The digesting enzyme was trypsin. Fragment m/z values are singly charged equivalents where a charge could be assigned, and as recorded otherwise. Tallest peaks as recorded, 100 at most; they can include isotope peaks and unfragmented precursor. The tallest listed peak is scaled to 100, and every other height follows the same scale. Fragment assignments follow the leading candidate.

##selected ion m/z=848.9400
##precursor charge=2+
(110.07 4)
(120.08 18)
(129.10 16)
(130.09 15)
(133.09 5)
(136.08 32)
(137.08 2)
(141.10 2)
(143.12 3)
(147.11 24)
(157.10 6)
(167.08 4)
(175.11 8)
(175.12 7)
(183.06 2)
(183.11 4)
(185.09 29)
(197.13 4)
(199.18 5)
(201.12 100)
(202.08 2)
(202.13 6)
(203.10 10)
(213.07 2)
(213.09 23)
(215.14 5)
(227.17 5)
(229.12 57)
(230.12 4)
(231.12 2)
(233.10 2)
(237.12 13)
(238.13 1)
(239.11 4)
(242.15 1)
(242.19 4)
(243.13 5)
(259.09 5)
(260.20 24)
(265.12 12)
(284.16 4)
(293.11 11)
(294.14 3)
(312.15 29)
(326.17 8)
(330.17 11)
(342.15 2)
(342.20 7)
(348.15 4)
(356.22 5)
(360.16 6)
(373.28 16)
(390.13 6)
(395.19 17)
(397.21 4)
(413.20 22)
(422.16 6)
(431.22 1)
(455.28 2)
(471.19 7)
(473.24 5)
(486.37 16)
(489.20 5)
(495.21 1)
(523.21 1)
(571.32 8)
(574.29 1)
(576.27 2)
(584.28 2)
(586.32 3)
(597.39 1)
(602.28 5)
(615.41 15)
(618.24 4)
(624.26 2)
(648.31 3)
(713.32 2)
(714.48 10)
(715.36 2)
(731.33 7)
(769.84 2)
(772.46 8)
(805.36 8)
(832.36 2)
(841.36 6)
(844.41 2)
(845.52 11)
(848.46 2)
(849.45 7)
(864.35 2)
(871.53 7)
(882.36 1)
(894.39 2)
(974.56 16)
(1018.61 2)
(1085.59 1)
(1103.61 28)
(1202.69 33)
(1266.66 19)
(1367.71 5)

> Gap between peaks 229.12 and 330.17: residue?
The spacing comes out at 101.05. That corresponds to threonine (T), residue mass 101.05.

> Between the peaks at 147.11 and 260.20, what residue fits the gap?
Difference 113.09, in line with leucine or isoleucine (L/I) (residue mass 113.08).

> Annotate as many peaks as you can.
mz,ion
147.11,y1
260.20,y2
373.28,y3
486.37,y4
615.41,y5
714.48,y6
845.52,y7
974.56,y8
1103.61,y9
1266.66,y10
1367.71,y11
229.12,b2
330.17,b3
129.10,y1-18
130.09,y1-17
242.19,y2-18
597.39,y5-18
1085.59,y9-18
312.15,b3-18
413.20,b4-18
576.27,b5-18
201.12,a2
175.11,internal TT-28
185.09,internal TT-18
197.13,internal LT-18
199.18,internal LL-28
203.10,internal TT
215.14,internal LT
227.17,internal LL
231.12,internal MV
237.12,internal TY-28
243.13,internal EL
259.09,internal EE
265.12,internal TY
293.11,internal YE
342.15,internal EMV-18
342.20,internal VEL
356.22,internal ELL
360.16,internal EMV
390.13,internal EEM
422.16,internal YEE
455.28,internal VELL
473.24,internal MVEL
489.20,internal EEMV
495.21,internal TTYE
136.08,Y immonium
137.08,Y immonium 13C
202.13,a2 13C
230.12,b2 13C
238.13,internal TY-28 13C

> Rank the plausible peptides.
DLTTYEEMVELLLK, 99%

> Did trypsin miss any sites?
There are none.

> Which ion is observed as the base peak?
The peak at m/z 201.12 comes from a2, that is, the first 2 residues (DL), charge 1+, minus CO.

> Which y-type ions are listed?
y1, y2, y3, y4, y5, y6, y7, y8, y9, y10 and y11.